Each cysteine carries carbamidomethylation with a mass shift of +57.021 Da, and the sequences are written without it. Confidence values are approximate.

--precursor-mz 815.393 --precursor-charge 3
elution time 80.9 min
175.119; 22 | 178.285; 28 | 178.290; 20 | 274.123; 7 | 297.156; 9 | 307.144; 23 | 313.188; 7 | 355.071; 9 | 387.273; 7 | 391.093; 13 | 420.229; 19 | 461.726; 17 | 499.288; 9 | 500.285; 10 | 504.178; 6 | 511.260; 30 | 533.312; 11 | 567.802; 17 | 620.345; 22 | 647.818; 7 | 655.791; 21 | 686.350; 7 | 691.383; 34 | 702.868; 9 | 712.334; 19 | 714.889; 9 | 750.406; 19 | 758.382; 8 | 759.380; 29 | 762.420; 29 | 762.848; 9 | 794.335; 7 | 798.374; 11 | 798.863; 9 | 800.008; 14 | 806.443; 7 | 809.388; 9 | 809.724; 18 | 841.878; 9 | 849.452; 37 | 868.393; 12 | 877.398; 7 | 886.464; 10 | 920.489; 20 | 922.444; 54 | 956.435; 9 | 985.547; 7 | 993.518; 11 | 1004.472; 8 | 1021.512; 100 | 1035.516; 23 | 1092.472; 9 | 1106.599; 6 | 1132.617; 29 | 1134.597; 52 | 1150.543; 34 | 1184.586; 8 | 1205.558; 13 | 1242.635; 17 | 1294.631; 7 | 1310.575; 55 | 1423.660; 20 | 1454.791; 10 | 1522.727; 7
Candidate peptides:
- REWSSLYVICDDASAASLLCK 99%
Mods: only the fixed ones | Monoisotopic mass: 2443.1512 Da | Intensity explained: 71% | Bond coverage: 14 of 20 | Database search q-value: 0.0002 | Species: Escherichia coli | Neutral mass: 2443.157 Da | Stretches of unproven order: R1-L6, C20-K21
Peak annotations: y2 = 307.144; y3 = 420.229; y4 = 533.312; y5 = 620.345; y6 = 691.383; y7 = 762.420; y8 = 849.452; y9 = 920.489; y10 = 1035.516; y11 = 1150.543; y12 = 1310.575; y12^2 = 655.791; y13 = 1423.660; y13^2 = 712.334; y14 = 1522.727; b6 = 759.380; b7 = 922.444; b7^2 = 461.726; b8 = 1021.512; b8^2 = 511.260; b9 = 1134.597; b9^2 = 567.802; b10 = 1294.631; b10^2 = 647.818; b12^2 = 762.848; b14^2 = 841.878; b15^2 = 877.398; b17^2 = 956.435; b15-H2O^2 = 868.393; a8 = 993.518; a9 = 1106.599; prec-H2O^3 = 809.388; prec-NH3^3 = 809.724; internal-IC = 274.123; internal-CDD = 391.093; internal-ICDD = 504.178

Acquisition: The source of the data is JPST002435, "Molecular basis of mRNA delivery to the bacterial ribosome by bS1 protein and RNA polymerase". The biological source of the sample is Escherichia coli. Whole-cell cross-linking of E. coli, RpoB pull-down, digestion, peptide size-exclusion chromatography fractionation; LC-MS/MS on Orbitrap Fusion Lumos. The sample: fraction: peptide SEC fraction 9. Proteins were digested with trypsin. Instrument and fragmentation method: Orbitrap Fusion Lumos, HCD.